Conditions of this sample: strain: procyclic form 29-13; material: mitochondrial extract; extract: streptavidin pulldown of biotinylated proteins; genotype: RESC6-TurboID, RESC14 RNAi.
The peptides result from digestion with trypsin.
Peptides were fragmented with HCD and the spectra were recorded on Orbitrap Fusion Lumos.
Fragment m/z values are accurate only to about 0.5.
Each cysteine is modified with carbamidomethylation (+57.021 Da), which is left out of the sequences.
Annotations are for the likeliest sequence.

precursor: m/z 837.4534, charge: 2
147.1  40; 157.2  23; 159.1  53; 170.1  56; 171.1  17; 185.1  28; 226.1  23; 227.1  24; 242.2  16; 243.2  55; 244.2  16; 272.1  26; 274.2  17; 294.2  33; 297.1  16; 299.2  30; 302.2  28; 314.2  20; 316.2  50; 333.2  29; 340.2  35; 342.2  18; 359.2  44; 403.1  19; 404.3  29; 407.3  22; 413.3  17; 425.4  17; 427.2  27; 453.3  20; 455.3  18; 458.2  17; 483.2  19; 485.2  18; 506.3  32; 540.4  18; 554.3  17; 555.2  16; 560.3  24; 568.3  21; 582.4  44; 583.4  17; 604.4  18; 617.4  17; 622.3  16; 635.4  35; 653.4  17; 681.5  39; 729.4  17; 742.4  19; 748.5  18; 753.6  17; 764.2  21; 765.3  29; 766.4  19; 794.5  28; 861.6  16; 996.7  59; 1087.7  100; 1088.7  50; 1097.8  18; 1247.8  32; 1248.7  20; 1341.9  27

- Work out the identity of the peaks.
  y(1) at 147.1, a(2) at 157.2, b(2) at 185.1, y(2) at 294.2, b(3) at 299.2, y(3) at 407.3, b(4) at 427.2, y(4) at 506.3, y(5)-H2O at 617.4, y(5) at 635.4, y(6) at 748.5, y(7) at 861.6, y(9) at 1087.7, y(9) 13C at 1088.7, y(10) at 1247.8, y(10) 13C at 1248.7

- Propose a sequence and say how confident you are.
  #1 LANQCPELIEVLFK - firm, 99%

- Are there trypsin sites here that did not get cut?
  Zero.